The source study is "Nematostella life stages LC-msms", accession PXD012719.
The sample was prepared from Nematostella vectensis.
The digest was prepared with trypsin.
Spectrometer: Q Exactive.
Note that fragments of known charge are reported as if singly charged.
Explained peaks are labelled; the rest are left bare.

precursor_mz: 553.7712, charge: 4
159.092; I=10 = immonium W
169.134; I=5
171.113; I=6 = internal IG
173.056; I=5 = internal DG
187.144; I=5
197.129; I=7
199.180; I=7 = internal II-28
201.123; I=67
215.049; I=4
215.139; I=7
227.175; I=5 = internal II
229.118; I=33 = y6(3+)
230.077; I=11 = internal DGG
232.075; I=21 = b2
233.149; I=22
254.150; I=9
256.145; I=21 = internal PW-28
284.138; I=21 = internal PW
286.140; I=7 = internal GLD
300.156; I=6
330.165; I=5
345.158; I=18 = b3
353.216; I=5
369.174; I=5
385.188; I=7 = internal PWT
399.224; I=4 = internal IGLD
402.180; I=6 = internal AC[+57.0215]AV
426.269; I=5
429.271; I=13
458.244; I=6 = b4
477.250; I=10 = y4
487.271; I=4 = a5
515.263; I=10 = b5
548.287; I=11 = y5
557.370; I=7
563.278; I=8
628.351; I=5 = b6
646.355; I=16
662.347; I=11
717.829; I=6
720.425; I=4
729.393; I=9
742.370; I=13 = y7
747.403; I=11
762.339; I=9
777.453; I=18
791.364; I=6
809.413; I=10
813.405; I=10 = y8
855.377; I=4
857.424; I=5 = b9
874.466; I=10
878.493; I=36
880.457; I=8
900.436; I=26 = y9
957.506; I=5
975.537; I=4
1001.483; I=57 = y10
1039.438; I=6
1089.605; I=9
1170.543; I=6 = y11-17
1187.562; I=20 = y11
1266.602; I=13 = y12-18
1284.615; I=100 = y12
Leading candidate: AC[+57.0215]IIGLDGGAPWTSAGHAC[+57.0215]AVK, probability 99%
Formula: C95H150N28O29S2 | Theoretical neutral mass: 2211.0565 Da | Error: -0.4 ppm | Explained intensity: 57% | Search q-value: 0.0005 | Residues the ladder does not order: A1-C2, D7-G9, C19-K22